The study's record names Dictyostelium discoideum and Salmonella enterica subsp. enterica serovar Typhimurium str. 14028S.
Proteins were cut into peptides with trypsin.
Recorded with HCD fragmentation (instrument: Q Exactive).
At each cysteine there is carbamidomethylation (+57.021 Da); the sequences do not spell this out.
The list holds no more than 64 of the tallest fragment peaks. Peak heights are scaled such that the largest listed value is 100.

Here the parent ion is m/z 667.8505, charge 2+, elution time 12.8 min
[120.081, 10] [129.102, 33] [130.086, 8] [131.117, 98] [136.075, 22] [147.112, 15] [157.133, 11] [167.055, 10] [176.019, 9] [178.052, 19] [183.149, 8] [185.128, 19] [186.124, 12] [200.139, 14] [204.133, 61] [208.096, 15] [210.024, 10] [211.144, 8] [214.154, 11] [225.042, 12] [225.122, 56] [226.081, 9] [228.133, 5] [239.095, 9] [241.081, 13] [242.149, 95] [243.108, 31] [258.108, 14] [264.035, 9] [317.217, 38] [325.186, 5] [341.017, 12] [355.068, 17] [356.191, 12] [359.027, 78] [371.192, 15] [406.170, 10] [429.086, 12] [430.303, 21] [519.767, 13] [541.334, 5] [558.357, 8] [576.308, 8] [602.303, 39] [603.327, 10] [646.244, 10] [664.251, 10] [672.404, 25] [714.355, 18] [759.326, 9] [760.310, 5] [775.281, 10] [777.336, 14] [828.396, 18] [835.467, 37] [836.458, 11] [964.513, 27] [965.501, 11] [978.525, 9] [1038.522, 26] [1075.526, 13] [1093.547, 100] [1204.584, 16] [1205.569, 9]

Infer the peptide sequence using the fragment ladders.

The precursor m/z of 667.8505 at charge 2+ translates to a neutral mass of 1333.686 Da.

y series, C-terminal end first, starting from the mass of water plus a proton (19.018):
y1 147.112: +128.094 = K
y2 204.133: +57.021 = G
y3 317.217: +113.084 = L/I
y4 430.303: +113.086 = L/I
y5 558.357: +128.054 = Q
y6 672.404: +114.047 = N
y7 835.467: +163.063 = Y
y8 964.513: +129.046 = E
y9 1093.547: +129.034 = E
Step from the final y ion to the whole peptide (MH+): 241.15 = maybe L/I + Q; order not shown

b series | from N-terminus | start H+ (1.007):
b2 242.149: +241.142 = maybe L/I + Q; order not shown
b3 371.192: +129.043 = E
b 777.336: +406.144 = a stretch that the mass alone does not identify

Partial sequence: [241.142 Da]EEYNQLLGK. Read L as L or I.

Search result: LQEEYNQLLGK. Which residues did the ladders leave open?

Gap 241.142 -> LQ (241.143)
Whole peptide: calculated 1333.688 Da, measured 1333.686.

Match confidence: near certain, 99%
Assignments:
147.112 → y1
204.133 → y2
317.217 → y3
430.303 → y4
558.357 → y5
672.404 → y6
835.467 → y7
964.513 → y8
1093.547 → y9
242.149 → b2
371.192 → b3
777.336 → b6
129.102 → y1-H2O
130.086 → y1-NH3
186.124 → y2-H2O
541.334 → y5-NH3
1075.526 → y9-H2O
1204.584 → y10-NH3
602.303 → y10-H2O++
225.122 → b2-NH3
759.326 → b6-H2O
760.310 → b6-NH3
214.154 → a2
243.108 → internal-NQ
258.108 → internal-QE
356.191 → internal-NQL
406.170 → internal-YNQ
136.075 → imm(Y)